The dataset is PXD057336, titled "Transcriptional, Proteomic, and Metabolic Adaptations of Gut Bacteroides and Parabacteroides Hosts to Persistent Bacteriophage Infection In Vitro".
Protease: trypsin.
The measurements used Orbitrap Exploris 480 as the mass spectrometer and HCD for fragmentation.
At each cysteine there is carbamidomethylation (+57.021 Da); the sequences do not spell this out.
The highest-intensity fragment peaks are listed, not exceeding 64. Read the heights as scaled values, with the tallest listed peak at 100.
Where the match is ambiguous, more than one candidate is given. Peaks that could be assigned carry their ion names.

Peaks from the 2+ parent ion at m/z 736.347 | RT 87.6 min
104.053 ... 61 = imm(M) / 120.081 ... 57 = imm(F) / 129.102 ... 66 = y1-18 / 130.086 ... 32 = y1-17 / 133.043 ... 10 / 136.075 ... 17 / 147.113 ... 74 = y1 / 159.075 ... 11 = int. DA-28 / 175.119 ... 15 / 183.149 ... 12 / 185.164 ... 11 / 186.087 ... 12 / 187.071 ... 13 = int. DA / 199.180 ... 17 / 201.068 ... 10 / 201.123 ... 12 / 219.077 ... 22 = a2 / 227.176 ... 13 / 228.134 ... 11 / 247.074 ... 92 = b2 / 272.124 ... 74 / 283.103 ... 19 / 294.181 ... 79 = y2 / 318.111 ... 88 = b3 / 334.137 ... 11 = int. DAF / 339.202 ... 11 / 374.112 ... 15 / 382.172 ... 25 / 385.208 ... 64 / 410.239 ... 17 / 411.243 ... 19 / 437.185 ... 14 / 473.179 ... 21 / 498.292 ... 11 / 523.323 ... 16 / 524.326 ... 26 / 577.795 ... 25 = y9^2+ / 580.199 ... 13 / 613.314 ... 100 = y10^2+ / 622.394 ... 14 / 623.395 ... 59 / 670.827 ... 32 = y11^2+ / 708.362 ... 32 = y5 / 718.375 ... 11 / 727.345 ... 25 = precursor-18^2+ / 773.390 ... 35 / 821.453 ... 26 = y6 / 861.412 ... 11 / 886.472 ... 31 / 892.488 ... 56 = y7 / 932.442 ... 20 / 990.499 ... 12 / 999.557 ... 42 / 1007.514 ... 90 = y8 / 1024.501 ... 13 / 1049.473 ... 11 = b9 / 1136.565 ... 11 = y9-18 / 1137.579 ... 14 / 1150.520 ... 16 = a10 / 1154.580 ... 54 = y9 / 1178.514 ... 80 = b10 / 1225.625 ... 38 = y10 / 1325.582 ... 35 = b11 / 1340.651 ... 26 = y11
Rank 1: MDAFDAIREEFK [99%]
Modifications: none | Chemical formula: C65H98N16O21S | Calculated mass: 1470.6813 Da | Explained intensity: 63% | Cleavages seen: 10 of 11 | Neutral mass: 1470.679 Da | Residues whose order the peaks leave open: R8-E9